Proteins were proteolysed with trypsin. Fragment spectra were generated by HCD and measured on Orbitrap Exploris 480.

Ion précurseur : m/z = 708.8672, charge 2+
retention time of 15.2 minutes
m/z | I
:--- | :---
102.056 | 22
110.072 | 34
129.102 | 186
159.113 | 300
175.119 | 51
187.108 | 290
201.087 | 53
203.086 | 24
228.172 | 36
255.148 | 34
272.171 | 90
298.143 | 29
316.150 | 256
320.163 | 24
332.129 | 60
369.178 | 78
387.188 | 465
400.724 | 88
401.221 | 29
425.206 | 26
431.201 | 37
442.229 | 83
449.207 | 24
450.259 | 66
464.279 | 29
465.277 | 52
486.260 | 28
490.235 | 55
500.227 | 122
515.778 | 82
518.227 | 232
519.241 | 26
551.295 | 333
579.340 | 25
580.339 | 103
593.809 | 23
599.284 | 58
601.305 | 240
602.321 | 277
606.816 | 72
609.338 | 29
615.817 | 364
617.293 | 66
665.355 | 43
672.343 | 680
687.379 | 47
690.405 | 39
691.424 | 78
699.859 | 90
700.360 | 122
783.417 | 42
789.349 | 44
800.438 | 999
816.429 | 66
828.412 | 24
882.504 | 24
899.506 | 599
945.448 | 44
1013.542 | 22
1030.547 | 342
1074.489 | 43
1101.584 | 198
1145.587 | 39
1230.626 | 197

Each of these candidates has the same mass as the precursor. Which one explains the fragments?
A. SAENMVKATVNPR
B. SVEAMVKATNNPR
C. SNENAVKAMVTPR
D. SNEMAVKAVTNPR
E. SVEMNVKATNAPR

(B)

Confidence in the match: 99%
Interpreted peaks: y1+ = 175.119 | y2+ = 272.171 | y5+ = 601.305 | y6+ = 672.343 | y7+ = 800.438 | y7++ = 400.724 | y8+ = 899.506 | y8++ = 450.259 | y9+ = 1030.547 | y9++ = 515.778 | y10+ = 1101.584 | y10++ = 551.295 | y11+ = 1230.626 | y11++ = 615.817 | y12++ = 665.355 | b2+ = 187.108 | b3+ = 316.150 | b4+ = 387.188 | b5+ = 518.227 | b6+ = 617.293 | b8+ = 816.429 | y2-NH3+ = 255.148 | y7-NH3+ = 783.417 | y11-H2O++ = 606.816 | b3-H2O+ = 298.143 | b4-H2O+ = 369.178 | b6-H2O+ = 599.284 | a2+ = 159.113 | a5+ = 490.235 | prec-H2O++ = 699.859 | prec-NH3++ = 700.360 | EA internal = 201.087 | AM internal = 203.086 | VK internal = 228.172 | EAM internal = 332.129 | imm(E) = 102.056